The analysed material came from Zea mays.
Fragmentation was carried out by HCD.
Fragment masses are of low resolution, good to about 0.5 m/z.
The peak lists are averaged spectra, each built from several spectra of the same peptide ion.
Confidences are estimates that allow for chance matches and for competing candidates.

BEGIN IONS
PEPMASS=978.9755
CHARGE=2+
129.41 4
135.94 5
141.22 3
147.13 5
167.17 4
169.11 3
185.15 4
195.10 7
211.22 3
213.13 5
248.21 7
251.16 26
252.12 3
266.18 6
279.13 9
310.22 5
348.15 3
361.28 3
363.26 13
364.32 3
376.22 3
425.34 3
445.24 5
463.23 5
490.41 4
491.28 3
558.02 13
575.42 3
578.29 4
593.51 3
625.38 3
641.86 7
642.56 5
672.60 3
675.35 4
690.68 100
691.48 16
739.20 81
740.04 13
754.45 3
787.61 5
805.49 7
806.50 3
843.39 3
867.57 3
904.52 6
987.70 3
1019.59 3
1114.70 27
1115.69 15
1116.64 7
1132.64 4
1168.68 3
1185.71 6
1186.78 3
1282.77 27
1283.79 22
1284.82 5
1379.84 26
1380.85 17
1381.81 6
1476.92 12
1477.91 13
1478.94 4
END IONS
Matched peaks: 147.13 (y1) | 248.21 (y2) | 251.16 (a2) | 279.13 (b2) | 348.15 (b3-H2O) | 361.28 (y3) | 463.23 (b4-H2O) | 490.41 (y4) | 558.02 (y10(2+)) | 578.29 (b5) | 593.51 (y11(2+)) | 675.35 (b6) | 690.68 (y13(2+)) | 739.20 (y14(2+)) | 754.45 (b7-H2O) | 805.49 (y7) | 806.50 (y7 M+1) | 843.39 (b8) | 904.52 (y8) | 1114.70 (y10) | 1115.69 (y10 M+1) | 1168.68 (y11-NH3) | 1185.71 (y11) | 1186.78 (y11 M+1) | 1282.77 (y12) | 1283.79 (y12 M+1) | 1379.84 (y13) | 1380.85 (y13 M+1) | 1476.92 (y14) | 1477.91 (y14 M+1)
Possible sequences: {"DYSDPPPAPLVDAEELTK": "high"}
Modifications: none | Theoretical neutral mass: 1955.9364 Da | Explained intensity: 73% | Protein match: Aquaporin PIP2-5 (PIP2-5, Q9XF58) | Position in protein: 15-32 | Residues whose order the peaks leave open: D1-Y2, S3-D4, P9-L10, D12-E14